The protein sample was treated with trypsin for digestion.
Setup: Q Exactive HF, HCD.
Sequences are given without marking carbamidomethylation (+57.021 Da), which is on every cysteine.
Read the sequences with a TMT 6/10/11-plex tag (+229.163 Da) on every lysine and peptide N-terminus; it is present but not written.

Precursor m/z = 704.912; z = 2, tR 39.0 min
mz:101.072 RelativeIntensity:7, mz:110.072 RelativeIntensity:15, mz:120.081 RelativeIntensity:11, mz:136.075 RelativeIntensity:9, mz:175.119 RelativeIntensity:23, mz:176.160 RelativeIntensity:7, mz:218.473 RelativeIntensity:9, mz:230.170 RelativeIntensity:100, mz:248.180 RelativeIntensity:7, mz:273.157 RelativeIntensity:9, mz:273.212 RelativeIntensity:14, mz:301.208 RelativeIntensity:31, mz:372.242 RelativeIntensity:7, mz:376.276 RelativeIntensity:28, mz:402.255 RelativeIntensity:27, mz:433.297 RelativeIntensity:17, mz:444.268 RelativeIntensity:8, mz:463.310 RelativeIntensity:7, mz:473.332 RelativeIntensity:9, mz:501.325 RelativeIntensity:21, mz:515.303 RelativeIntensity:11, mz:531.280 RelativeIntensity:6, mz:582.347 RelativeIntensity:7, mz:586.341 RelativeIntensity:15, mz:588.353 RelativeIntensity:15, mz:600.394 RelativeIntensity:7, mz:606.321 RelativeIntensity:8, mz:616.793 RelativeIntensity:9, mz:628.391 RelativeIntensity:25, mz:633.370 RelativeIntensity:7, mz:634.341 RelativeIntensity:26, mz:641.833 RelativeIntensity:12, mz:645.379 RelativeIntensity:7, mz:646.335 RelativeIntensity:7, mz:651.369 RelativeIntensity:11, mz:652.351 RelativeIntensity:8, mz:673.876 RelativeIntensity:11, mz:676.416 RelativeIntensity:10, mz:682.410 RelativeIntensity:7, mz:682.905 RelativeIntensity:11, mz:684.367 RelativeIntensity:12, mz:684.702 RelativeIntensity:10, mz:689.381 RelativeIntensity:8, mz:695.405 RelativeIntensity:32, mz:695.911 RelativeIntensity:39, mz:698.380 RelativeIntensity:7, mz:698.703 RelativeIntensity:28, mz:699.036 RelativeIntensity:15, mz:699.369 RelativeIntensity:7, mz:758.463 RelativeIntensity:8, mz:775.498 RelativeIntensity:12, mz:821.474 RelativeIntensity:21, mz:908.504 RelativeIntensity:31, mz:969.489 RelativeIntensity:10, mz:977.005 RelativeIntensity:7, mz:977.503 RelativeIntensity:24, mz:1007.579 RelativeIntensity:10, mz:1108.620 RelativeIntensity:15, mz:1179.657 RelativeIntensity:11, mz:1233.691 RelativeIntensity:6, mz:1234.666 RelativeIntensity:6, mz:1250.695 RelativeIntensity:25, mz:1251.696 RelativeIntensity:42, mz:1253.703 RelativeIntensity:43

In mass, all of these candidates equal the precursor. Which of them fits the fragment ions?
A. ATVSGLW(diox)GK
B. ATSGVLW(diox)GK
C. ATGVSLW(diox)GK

Choice A (ATVSGLW(diox)GK). Count the b and y ions that match: 13 for A, 9 for B and 9 for C.

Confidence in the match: 90%
Matched peaks: whole tag at 230.17, a1 at 273.21, b1 at 301.21, y1 at 376.28, b2 at 402.26, y2 at 433.30, a3 at 473.33, b3 at 501.33, b4 at 588.35, y3-NH3 at 634.34, b5 at 645.38, y3 at 651.37, precursor-H2O++ at 695.91, b6 at 758.46, y5 at 821.47, y6 at 908.50, y7 at 1007.58, y8 at 1108.62